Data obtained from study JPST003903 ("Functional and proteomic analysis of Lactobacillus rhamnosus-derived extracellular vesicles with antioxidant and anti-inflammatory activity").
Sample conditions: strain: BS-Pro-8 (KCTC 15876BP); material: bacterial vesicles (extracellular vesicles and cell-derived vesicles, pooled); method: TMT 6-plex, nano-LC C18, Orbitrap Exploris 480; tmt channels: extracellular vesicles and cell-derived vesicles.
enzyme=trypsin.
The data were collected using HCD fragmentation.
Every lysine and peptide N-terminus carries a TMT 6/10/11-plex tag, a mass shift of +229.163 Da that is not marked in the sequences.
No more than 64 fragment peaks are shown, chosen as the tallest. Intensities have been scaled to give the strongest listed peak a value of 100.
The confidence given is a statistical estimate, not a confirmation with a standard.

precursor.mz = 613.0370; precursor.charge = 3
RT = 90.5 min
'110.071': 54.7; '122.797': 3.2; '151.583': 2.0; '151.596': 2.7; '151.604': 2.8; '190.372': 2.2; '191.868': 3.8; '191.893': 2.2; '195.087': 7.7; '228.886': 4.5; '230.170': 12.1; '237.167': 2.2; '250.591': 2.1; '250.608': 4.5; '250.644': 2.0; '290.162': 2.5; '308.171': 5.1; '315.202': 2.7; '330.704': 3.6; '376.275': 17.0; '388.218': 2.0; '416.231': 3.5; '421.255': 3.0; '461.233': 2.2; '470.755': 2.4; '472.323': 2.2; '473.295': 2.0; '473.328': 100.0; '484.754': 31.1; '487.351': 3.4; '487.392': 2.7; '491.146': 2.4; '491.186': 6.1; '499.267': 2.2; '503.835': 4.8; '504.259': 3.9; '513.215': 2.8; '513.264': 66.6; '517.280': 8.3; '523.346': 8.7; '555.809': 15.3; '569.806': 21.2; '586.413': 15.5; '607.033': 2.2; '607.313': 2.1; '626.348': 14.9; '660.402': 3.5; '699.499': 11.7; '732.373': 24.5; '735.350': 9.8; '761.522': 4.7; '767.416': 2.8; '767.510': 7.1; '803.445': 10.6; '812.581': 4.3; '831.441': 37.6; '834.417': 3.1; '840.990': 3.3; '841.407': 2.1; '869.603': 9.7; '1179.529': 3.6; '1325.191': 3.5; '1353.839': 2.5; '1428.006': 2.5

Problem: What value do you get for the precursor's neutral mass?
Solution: 1836.089 Da [(m/z − 1.00728) × 3].

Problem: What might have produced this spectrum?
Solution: {"TADASGVHGIIIPK": "very high, 99%"}

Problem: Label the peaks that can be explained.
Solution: y1 376.275 | y2 473.328 | y2²⁺ 237.167 | y3 586.413 | y4 699.499 | y5 812.581 | y6 869.603 | y7²⁺ 503.835 | b3 517.280 | b6 732.373 | b7 831.441 | b8²⁺ 484.754 | b9²⁺ 513.264 | b10²⁺ 569.806 | b11²⁺ 626.348 | b3-H2O 499.267 | b9-H2O²⁺ 504.259 | a7 803.445 | precursor-H2O³⁺ 607.033 | internal HG 195.087 | internal HGI 308.171 | internal HGII 421.255 | H immonium 110.071 | intact tag 230.170
Probable second peptide in the scan: ADGFDVETDHFK/3 at m/z 613.65, with b2 416.231 | y2 523.346 | y3 660.402 | b5 735.350 | b6 834.417 | b9 1179.529